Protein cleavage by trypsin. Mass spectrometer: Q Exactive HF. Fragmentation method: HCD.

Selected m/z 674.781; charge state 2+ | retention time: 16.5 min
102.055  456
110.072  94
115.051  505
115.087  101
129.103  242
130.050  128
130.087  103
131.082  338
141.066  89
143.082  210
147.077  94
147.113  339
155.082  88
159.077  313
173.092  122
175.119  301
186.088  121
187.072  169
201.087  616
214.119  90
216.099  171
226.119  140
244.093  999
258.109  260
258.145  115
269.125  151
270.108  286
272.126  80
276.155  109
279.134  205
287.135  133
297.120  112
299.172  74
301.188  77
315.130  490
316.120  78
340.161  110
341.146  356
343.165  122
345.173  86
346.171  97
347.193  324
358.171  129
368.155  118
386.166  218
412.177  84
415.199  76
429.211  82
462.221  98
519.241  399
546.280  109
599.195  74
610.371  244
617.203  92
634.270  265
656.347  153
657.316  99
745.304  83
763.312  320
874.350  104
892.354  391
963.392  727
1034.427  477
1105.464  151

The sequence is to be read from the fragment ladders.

With m/z 674.781 and charge 2+, the precursor has a neutral mass of 1347.547 Da.

Reading the y ions from the C-terminus, with water plus a proton (19.018) as the start:
y1 147.113: +128.095 = K
y2 276.155: +129.042 = E
y3 347.193: +71.038 = A
y4 462.221: +115.028 = D
y5 519.241: +57.020 = G
y6 634.270: +115.029 = D
y7 763.312: +129.042 = E
y8 892.354: +129.042 = E
y9 963.392: +71.038 = A
y10 1034.427: +71.035 = A
y11 1105.464: +71.037 = A
Last y ion to whole peptide (MH+): 243.09 = tentatively D + Q, or E + N, or G + W, order unknown

Starting from a proton (1.007), the b series reads from the N-terminus:
b 115.051: +114.044 = tentatively N, or G + G
b 244.093: +129.042 = E
b 315.130: +71.037 = A
b 386.166: +71.036 = A

Combined: <114.044>EAAAEEDGDAEK. These steps give only the mass of each gap.

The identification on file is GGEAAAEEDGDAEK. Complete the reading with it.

The gap of 114.044 is GG, calculated 114.043.
The peptide's calculated mass is 1347.543 Da.

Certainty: confident, 99%
Annotated peaks:
- immonium E, 102.055
- b2, 115.051
- int. AA-28, 115.087
- y1-18, 129.103
- y1-17, 130.087
- int. AA, 143.082
- y1, 147.113
- int. GE-28, 159.077
- int. EA-28, 173.092
- int. GE, 187.072
- int. EA, 201.087
- int. AAA, 214.119
- a3, 216.099
- b3, 244.093
- int. GEA, 258.109
- y2-18, 258.145
- int. EAA, 272.126
- y2, 276.155
- a4, 287.135
- b4-18, 297.120
- b4, 315.130
- y3, 347.193
- a5, 358.171
- b5-18, 368.155
- b5, 386.166
- y4, 462.221
- y5, 519.241
- y6, 634.270
- y7-18, 745.304
- y7, 763.312
- y8-18, 874.350
- y8, 892.354
- y9, 963.392
- y10, 1034.427
- y11, 1105.464